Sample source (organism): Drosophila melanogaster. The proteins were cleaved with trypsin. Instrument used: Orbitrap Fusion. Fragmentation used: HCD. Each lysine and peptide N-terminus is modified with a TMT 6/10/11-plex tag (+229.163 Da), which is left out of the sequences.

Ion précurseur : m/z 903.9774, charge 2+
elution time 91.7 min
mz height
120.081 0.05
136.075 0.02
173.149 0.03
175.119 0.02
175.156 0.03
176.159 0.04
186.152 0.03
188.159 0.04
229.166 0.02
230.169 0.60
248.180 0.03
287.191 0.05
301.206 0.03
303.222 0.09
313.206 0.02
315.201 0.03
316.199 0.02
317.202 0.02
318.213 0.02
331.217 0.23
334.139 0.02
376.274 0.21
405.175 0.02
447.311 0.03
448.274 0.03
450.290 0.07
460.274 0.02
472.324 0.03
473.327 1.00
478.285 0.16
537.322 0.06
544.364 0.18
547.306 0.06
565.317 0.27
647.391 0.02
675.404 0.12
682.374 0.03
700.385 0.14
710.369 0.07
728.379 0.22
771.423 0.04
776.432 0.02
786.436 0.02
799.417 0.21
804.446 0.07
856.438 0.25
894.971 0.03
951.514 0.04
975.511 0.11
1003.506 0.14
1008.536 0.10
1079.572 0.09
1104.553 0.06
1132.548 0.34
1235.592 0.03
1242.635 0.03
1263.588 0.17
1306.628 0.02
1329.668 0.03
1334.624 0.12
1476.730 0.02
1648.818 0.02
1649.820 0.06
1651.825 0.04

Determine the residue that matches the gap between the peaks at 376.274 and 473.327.
The residue matching the gap of 97.053 is proline (P), residue mass 97.053.

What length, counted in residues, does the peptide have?
12 residues.

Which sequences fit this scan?
TFSYAGFEMAPK
Probability correct: 0.99

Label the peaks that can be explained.
immonium F = 120.08, immonium Y = 136.08, cleaved tag = 230.17, a1 = 303.22, b1 = 331.22, int GFE = 334.14, y1 = 376.27, int AGFE = 405.18, a2 = 450.29, b2-H2O = 460.27, y2 = 473.33, b2 = 478.29, a3 = 537.32, y3 = 544.36, b3-H2O = 547.31, b3 = 565.32, y4 = 675.40, a4 = 700.39, b4-H2O = 710.37, b4 = 728.38, a5 = 771.42, y5-H2O = 786.44, b5 = 799.42, y5 = 804.45, b6 = 856.44, parent-H2O²⁺ = 894.97, y6 = 951.51, a7 = 975.51, b7 = 1003.51, y7 = 1008.54, y8 = 1079.57, a8 = 1104.55, b8 = 1132.55, a9 = 1235.59, y9 = 1242.64, b9 = 1263.59, a10 = 1306.63, y10 = 1329.67, b10 = 1334.62, y11 = 1476.73